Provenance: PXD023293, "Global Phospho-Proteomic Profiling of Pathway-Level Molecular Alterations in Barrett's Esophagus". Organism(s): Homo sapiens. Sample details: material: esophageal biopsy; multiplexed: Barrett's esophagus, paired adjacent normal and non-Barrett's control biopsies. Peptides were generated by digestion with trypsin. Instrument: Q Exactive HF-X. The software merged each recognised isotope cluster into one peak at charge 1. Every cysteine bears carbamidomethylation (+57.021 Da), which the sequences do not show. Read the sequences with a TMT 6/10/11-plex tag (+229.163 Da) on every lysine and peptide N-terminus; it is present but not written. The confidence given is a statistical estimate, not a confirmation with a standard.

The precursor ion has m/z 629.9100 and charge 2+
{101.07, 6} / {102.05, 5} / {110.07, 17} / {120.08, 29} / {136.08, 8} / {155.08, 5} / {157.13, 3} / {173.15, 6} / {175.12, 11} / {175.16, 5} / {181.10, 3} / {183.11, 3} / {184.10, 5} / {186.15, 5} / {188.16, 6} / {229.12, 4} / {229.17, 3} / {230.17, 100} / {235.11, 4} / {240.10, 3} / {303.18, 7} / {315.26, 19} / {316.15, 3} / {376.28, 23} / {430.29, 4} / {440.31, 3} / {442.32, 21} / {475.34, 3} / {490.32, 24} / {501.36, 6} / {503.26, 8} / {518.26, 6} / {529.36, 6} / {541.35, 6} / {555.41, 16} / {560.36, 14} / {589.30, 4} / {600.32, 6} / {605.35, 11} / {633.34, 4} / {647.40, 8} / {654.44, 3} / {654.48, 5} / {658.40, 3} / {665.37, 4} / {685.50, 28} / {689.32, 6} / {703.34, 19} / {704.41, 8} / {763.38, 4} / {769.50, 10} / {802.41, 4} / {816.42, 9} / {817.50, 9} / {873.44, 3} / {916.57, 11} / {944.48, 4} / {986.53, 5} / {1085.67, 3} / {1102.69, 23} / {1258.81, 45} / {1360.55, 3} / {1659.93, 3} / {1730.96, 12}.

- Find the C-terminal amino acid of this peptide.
  K = lysine.

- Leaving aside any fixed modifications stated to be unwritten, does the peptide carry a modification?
  No modification to report.

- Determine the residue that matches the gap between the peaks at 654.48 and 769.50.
  For a gap of 115.02, the match is aspartate (D), with residue mass 115.03.

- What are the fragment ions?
  tag ion (230.17), parent (1258.81), y2 (490.32), y1 (376.28), b2 (442.32), a1 (315.26), b3 (555.41), y3 (605.35), y6 (916.57), b5 (769.50), y5 (817.50), y4 (704.41), b4 (654.48)

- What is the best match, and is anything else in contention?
  IVLVDNK
Estimated confidence: 0.99

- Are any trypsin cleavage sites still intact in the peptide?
  No missed cleavages.

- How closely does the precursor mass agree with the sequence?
  The error is -0.6 ppm relative to the theoretical m/z of 629.9104.

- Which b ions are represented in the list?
  b2, b3, b4 and b5.